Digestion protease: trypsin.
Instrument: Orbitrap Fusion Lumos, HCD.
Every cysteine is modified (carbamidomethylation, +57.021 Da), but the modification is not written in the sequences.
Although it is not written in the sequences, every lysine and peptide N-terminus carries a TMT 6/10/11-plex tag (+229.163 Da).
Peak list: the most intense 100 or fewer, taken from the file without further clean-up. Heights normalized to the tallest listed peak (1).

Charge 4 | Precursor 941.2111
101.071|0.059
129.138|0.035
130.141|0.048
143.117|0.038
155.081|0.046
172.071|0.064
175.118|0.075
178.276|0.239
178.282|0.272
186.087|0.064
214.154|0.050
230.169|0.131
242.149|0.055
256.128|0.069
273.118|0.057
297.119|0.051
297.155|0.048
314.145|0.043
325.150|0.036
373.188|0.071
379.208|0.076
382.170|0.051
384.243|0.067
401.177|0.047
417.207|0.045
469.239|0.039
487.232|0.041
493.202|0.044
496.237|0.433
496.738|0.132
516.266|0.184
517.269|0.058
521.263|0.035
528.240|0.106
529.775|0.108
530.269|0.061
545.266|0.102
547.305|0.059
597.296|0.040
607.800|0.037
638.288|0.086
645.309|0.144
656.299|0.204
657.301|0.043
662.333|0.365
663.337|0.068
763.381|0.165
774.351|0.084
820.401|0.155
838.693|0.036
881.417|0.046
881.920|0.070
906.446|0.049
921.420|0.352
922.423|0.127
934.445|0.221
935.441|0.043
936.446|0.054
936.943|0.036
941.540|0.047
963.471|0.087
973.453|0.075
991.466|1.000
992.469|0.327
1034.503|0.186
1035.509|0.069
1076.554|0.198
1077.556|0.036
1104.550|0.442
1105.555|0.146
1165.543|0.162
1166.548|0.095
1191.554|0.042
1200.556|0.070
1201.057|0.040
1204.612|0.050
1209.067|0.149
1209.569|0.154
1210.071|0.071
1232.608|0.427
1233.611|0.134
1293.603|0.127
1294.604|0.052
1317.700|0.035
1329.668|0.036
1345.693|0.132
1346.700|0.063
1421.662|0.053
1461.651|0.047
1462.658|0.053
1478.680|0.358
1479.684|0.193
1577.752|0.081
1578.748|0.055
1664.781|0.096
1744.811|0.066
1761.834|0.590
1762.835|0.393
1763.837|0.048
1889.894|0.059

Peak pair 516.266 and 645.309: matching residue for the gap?
That is a gap of 129.043, so it matches glutamate (E) (residue mass 129.043).

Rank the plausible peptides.
PGYDTGNGIQLPGTSGQQPSVGQQMIFEEHGFR
Est. probability: 0.99
Other candidates: nothing close

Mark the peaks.
101.071 [imm Q], 129.138 [tag reporter], 130.141 [tag reporter], 155.081 [int. PG], 172.071 [int. GN], 175.118 [y1], 186.087 [int. GQ], 214.154 [int. IQ-CO], 230.169 [intact tag], 242.149 [int. IQ], 256.128 [int. PGT], 273.118 [int. TGN], 314.145 [int. GQQ], 373.188 [int. QMI], 379.208 [y3], 384.243 [b2], 401.177 [int. SGQQ], 469.239 [int. PSVGQ], 516.266 [y4], 517.269 [y4 M+1], 528.240 [int. PGTSGQ], 547.305 [b3], 597.296 [int. PSVGQQ], 645.309 [y5], 662.333 [b4], 663.337 [b4 M+1], 763.381 [b5], 774.351 [y6], 820.401 [b6], 881.417 [y15^2], 881.920 [y15^2 M+1], 906.446 [a7], 921.420 [y7], 922.423 [y7 M+1], 934.445 [b7], 935.441 [b7 M+1], 936.446 [y16-H2O^2], 936.943 [y16-H2O^2 M+1], 963.471 [a8], 973.453 [b8-H2O], 991.466 [b8], 992.469 [b8 M+1], 1034.503 [y8], 1035.509 [y8 M+1], 1076.554 [a9], 1077.556 [a9 M+1], 1104.550 [b9], 1105.555 [b9 M+1], 1165.543 [y9], 1166.548 [y9 M+1], 1200.556 [y22-NH3^2], 1201.057 [y22-NH3^2 M+1], 1204.612 [a10], 1209.067 [y22^2], 1209.569 [y22^2 M+1], 1210.071 [y22^2 M+2], 1232.608 [b10], 1233.611 [b10 M+1], 1293.603 [y10], 1294.604 [y10 M+1], 1317.700 [a11], 1345.693 [b11], 1346.700 [b11 M+1], 1421.662 [y11], 1461.651 [y12-NH3], 1462.658 [y12-NH3 M+1], 1478.680 [y12], 1479.684 [y12 M+1], 1577.752 [y13], 1578.748 [y13 M+1], 1664.781 [y14], 1744.811 [y15-NH3], 1761.834 [y15], 1762.835 [y15 M+1], 1763.837 [y15 M+2], 1889.894 [y16]